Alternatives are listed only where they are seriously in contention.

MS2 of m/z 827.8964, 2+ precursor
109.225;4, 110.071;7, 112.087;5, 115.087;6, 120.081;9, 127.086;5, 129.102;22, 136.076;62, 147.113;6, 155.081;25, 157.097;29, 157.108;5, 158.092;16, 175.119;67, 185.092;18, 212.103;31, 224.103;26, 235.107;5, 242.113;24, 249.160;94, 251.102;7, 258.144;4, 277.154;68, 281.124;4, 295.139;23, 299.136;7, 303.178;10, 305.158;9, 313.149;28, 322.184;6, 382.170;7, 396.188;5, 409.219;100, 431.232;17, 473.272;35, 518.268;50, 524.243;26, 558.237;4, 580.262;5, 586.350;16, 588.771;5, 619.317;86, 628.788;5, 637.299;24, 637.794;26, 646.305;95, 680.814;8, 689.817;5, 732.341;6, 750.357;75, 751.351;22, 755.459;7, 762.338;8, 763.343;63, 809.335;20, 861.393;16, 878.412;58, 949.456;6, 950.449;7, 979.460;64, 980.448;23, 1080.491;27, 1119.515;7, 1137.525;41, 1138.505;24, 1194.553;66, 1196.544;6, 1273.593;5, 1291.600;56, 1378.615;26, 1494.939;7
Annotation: y1+ (175.119) | y2+ (303.178) | y3+ (431.232) | y5+ (619.317) | y6+ (750.357) | y7+ (878.412) | y8+ (979.460) | y9+ (1080.491) | y11+ (1194.553) | y12+ (1291.600) | y12++ (646.305) | y13+ (1378.615) | y13++ (689.817) | b2+ (277.154) | b5+ (518.268) | b11+ (1137.525) | y1-H2O+ (157.108) | y1-NH3+ (158.092) | y6-H2O+ (732.341) | y7-NH3+ (861.393) | y11-H2O++ (588.771) | y12-H2O+ (1273.593) | y12-H2O++ (637.299) | y12-NH3++ (637.794) | y13-H2O++ (680.814) | y14-H2O++ (762.338) | b11-H2O+ (1119.515) | a2+ (249.160) | internal PG-CO (127.086) | internal PG (155.081) | internal SP-CO (157.097) | internal SP (185.092) | internal PGG (212.103) | internal SPG-H2O (224.103) | internal SPG (242.113) | internal YS (251.102) | internal SPGG (299.136) | internal PGGT (313.149) | R-NH3 immonium (112.087) | Y immonium (136.076)
Putative peptide: LYSPGGTTQMTSQQR (0.99)
Mods: none
Elemental formula: C68H111N21O25S
Mass error: +0.1 ppm
Share of listed intensity explained: 72%
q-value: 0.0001
Source protein: C2H2 transcription factor (NCU02621, Q7SFZ9)
Protein positions: 518-532
Precursor neutral mass: 1653.778 Da

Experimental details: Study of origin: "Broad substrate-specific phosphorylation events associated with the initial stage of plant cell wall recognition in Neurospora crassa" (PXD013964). Sample origin: Neurospora crassa. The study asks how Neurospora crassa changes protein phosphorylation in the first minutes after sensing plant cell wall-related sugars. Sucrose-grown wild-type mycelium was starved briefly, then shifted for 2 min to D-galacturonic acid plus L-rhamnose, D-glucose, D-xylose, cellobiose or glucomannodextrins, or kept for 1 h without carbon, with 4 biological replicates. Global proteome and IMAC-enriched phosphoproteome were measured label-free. Sample details: strain: FGSC 2489; genotype: wild type; medium: Vogel's salts, pre-grown on 2% sucrose; treatment: glucomannodextrins; dose: 2 mM; time: 2 minute. Protease for the digest: trypsin. Instrument used: Q Exactive.